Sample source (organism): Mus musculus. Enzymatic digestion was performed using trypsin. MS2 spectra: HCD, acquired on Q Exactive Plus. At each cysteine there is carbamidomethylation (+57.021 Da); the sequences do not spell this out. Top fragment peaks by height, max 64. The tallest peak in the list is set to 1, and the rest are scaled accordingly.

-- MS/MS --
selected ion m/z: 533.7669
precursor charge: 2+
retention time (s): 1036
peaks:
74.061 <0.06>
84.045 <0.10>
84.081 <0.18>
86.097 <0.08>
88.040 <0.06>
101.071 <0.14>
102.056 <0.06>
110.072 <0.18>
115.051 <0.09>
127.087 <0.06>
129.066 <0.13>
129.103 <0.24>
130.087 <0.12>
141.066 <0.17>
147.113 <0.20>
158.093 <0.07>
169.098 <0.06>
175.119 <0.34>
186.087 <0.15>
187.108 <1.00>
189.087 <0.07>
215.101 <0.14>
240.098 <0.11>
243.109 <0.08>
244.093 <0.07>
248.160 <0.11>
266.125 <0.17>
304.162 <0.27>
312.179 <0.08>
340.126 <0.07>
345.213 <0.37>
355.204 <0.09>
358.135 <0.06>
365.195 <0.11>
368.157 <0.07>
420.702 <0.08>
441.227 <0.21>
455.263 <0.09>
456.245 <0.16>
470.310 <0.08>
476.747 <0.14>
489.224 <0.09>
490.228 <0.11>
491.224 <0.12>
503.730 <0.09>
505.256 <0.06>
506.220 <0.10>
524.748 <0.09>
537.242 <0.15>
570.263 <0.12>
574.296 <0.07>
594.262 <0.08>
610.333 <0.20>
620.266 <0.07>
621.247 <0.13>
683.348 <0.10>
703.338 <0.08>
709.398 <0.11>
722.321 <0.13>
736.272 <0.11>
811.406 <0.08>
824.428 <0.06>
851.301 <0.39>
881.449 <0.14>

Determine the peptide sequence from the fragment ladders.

Precursor m/z 533.7669 at 2+ works out to 1065.519 Da neutral mass.

Start at 19.018 (water plus a proton) and follow the y series from the C-terminus:
y1 147.113: +128.095 = K
y2 248.160: +101.047 = T
y3 345.213: +97.053 = P
y5 610.333: +265.120 = a gap (could be H + Q, in either order)
y6 709.398: +99.065 = V
y7 824.428: +115.030 = D
y8 881.449: +57.021 = G
Last y ion to MH+: 185.08 = a gap (could be A + N, or G + Q, in either order)

b ladder (N-terminus first), start = proton (1.007):
b ion 115.051: +114.044 = perhaps N, or G + G
b ion 186.087: +71.036 = A
b ion 243.109: +57.022 = G
b ion 358.135: +115.026 = D
b ion 594.262: +236.127 = a gap (could be H + V, in either order)
b ion 722.321: +128.059 = Q
Subtract the last b ion from the whole peptide (MH+, less water): 326.19 = a gap (residues unknown)

Between the cleavages of b 594.262 and y 610.333, by the precursor mass: 137.06 = H

What the steps support is <gap 114.044>AGDVHQPTK; they leave the rest open.

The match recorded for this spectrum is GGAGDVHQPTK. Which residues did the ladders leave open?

114.044 Da is GG, whose residues add up to 114.043.
Peptide mass: 1065.520 Da (calculated).

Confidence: secure, 99%
Annotated peaks: 147.113: y1 | 248.160: y2 | 345.213: y3 | 610.333: y5 | 709.398: y6 | 355.204: y6++ | 824.428: y7 | 881.449: y8 | 441.227: y8++ | 476.747: y9++ | 505.256: y10++ | 115.051: b2 | 186.087: b3 | 243.109: b4 | 358.135: b5 | 594.262: b7 | 722.321: b8 | 129.103: y1-H2O | 130.087: y1-NH3 | 455.263: y4-H2O | 456.245: y4-NH3 | 340.126: b5-H2O | 158.093: a3 | 244.093: internal AGD | 365.195: internal VHQ | 74.061: imm. T | 84.045: imm. Q-NH3 | 84.081: imm. K-NH3 | 88.040: imm. D | 101.071: imm. Q | 110.072: imm. H